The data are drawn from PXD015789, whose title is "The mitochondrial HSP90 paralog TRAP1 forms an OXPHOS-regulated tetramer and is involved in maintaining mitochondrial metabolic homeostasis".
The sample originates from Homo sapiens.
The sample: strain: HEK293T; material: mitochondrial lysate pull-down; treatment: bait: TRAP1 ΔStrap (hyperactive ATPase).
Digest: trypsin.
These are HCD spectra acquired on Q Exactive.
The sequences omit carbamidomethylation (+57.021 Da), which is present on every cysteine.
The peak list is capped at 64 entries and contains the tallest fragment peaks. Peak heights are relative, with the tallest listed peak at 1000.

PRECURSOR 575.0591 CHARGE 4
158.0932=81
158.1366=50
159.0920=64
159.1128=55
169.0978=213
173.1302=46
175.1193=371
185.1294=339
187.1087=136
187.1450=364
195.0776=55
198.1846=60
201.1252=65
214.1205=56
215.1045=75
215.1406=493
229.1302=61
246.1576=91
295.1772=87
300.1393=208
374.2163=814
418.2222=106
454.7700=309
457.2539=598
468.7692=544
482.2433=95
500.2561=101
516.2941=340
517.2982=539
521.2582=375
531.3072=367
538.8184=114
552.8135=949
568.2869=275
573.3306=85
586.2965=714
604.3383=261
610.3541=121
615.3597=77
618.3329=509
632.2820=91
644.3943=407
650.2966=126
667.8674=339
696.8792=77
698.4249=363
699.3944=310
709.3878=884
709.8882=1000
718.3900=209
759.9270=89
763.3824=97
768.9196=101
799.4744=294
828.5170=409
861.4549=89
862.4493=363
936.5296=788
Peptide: VTLRLDTHPAMVTVLEM(ox)GAAR
Posterior probability: 99%
Elemental formula: C98H169N29O30S2
Precursor mass error: +1.8 ppm
Taxon: Homo sapiens
What each peak is: {"y1-NH3+": 158.0932, "internal PA": 169.0978, "a2+": 173.1302, "y1+": 175.1193, "internal TL-CO": 187.1450, "b2+": 201.1252, "internal TL": 215.1406, "y2-NH3+": 229.1302, "y2+": 246.1576, "internal PAM": 300.1393, "y4+": 374.2163, "y5-CH4SO+": 457.2539, "b8++": 468.7692, "y9++": 482.2433, "y14+++": 500.2561, "b9++": 517.2982, "y5+": 521.2582, "b10++": 552.8135, "y6-CH4SO+": 586.2965, "b11++": 618.3329, "y6-H2O+": 632.2820, "y6+": 650.2966, "b12++": 667.8674, "b6+": 698.4249, "b13-H2O++": 709.3878, "b13-NH3++": 709.8882, "b13++": 718.3900, "y7+": 763.3824, "b7+": 799.4744, "y8+": 862.4493, "b8+": 936.5296}